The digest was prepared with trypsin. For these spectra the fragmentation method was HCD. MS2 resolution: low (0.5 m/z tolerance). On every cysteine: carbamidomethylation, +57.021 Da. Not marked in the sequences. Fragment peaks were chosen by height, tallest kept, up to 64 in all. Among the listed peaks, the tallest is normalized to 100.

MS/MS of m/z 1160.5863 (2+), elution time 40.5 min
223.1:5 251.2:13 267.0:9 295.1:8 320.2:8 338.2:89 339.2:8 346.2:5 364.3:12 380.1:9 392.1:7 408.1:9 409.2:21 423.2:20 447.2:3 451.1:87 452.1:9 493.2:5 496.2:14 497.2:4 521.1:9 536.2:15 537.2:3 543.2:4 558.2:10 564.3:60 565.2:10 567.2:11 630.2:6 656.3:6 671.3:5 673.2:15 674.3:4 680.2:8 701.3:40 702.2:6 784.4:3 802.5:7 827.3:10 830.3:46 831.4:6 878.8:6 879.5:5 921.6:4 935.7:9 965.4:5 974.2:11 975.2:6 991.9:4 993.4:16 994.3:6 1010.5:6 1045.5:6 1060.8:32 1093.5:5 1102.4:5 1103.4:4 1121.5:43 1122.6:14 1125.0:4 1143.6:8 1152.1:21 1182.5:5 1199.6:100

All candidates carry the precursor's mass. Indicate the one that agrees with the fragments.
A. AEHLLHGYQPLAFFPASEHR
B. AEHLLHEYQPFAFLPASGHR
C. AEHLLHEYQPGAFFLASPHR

C, namely AEHLLHEYQPGAFFLASPHR.

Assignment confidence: firm
Peaks accounted for: 409.2 [y3], 496.2 [y4], 567.2 [y5], 680.2 [y6], 827.3 [y7], 1045.5 [y9], 1102.4 [y10], 1199.6 [y11], 878.8 [y15²⁺], 935.7 [y16²⁺], 991.9 [y17²⁺], 1060.8 [y18²⁺], 1125.0 [y19²⁺], 338.2 [b3], 451.1 [b4], 564.3 [b5], 701.3 [b6], 830.3 [b7], 993.4 [b8], 1121.5 [b9], 295.1 [y2-NH3], 392.1 [y3-NH3], 1182.5 [y11-NH3], 320.2 [b3-H2O], 423.2 [a4], 536.2 [a5], 673.2 [a6], 802.5 [a7], 965.4 [a8], 1093.5 [a9], 452.1 [b4 iso1], 497.2 [y4 iso1], 565.2 [b5 iso1], 702.2 [b6 iso1], 831.4 [b7 iso1], 994.3 [b8 iso1], 1122.6 [b9 iso1]